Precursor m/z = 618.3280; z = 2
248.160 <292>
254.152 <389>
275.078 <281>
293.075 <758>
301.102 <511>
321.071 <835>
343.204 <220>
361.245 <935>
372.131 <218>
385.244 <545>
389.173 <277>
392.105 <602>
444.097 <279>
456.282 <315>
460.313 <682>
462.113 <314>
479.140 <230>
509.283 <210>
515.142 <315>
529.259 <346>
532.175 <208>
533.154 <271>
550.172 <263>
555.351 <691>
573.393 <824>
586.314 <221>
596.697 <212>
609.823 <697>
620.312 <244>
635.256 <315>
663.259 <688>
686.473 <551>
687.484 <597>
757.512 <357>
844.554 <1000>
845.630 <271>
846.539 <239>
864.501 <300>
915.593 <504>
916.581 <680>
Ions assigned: {"y2": 248.16, "a2": 293.08, "b2": 321.07, "y3": 361.25, "b3": 392.11, "b4": 479.14, "precursor-NH3^2": 609.82, "y7": 757.51, "y8": 844.55, "y9": 915.59}
Candidates:
  C[Carbamidomethyl]C[Carbamidomethyl]ASGIIILTK: 99%
Chemical formula: C52H94N14O16S2
Error: +0.1 ppm
Cleavages seen: 5 of 10
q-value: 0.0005
Precursor neutral mass: 1234.641 Da

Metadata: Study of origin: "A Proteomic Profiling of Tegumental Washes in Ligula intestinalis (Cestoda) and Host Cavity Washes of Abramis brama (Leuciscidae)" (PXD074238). Washes in PBS with protease inhibitors; SDS lysis, TCEP reduction, chloroacetamide alkylation, S-Trap trypsin digestion; nano-LC on Aurora C18 column, 70-min gradient; timsTOF Pro positive-mode DDA-PASEF. Proteins were cut into peptides with trypsin. Spectra from timsTOF Pro.